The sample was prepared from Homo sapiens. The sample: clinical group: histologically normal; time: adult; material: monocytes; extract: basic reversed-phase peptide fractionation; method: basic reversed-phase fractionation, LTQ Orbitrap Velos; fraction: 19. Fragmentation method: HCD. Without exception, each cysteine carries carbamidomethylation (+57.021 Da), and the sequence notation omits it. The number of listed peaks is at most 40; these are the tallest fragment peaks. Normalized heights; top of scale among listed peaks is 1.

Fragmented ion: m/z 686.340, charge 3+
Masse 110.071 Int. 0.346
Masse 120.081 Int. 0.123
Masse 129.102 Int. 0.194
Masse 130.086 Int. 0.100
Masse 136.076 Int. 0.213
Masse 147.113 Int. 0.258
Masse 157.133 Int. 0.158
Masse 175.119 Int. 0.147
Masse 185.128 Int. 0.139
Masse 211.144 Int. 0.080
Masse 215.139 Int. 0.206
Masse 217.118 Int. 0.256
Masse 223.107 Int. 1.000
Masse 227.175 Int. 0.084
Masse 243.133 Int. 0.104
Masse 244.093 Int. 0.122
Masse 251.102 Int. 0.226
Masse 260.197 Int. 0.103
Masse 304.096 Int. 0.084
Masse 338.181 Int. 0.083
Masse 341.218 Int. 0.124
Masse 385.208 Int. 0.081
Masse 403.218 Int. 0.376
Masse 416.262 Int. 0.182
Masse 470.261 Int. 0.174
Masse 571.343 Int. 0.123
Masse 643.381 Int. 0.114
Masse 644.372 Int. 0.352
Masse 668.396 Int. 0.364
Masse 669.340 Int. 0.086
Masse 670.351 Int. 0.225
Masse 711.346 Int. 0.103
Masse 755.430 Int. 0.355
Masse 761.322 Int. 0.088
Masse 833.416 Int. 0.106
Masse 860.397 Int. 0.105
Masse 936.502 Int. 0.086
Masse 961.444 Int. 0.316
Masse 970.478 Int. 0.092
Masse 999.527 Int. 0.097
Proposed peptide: SYEMLHVTPPM[Oxidation]SPPDVLK
Conf.: 99%
Observed mass: 2055.998 Da
Explained peaks: immonium H at 110.071 | y1-H2O at 129.102 | y1-NH3 at 130.086 | immonium Y at 136.076 | y1 at 147.113 | a2 at 223.107 | b2 at 251.102 | y2 at 260.197 | internal HVT at 338.181 | y5 at 571.343 | y6 at 668.396 | y7 at 755.430 | b6 at 761.322 | b7 at 860.397 | b8 at 961.444